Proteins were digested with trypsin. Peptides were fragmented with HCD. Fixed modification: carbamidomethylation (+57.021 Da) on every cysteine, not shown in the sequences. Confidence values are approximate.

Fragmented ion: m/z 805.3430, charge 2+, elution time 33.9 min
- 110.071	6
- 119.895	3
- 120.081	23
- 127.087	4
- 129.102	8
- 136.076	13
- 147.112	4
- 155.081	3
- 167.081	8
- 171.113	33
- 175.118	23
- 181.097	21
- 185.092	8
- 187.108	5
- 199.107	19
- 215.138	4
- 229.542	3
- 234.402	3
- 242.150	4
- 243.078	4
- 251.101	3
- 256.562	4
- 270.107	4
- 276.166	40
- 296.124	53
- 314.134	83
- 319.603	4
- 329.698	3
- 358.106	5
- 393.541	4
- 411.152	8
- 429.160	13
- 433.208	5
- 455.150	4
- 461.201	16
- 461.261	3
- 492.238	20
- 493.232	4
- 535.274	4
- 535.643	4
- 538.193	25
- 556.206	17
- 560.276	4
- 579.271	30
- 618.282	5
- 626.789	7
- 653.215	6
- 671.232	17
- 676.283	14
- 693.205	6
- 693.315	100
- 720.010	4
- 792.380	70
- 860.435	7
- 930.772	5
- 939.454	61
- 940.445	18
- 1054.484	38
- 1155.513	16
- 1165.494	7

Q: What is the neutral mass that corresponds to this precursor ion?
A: 1608.671 Da, calculated as (m/z − 1.00728) × 2.

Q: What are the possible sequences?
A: [Gln->pyro-Glu]-QMDPTDFVNSSETR
Chance of being right: 0.99

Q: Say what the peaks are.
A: 120.081: imm(F); 171.113: int(PT-CO); 175.118: y1; 181.097: int(PT-H2O); 199.107: int(PT); 243.078: b2; 276.166: y2; 296.124: int(DPT-H2O); 314.134: int(DPT); 358.106: b3; 429.160: int(DPTD); 461.201: int(PTDF); 492.238: y4; 538.193: b5-H2O; 556.206: b5; 579.271: y5; 618.282: y11-NH3(2+); 626.789: y11(2+); 653.215: b6-H2O; 671.232: b6; 676.283: y6-NH3; 693.315: y6; 792.380: y7; 939.454: y8; 1054.484: y9; 1155.513: y10

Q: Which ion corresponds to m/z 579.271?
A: m/z 579.271 is y5: the last 5 residues (SSETR), charge 1+.

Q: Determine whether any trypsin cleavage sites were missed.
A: No site was missed.

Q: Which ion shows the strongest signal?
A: m/z: 693.315 | Ion: y6 | Description: the last 6 residues (NSSETR), charge 1+

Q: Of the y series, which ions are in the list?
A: y1, y2, y4, y5, y6, y7, y8, y9, y10 and y11.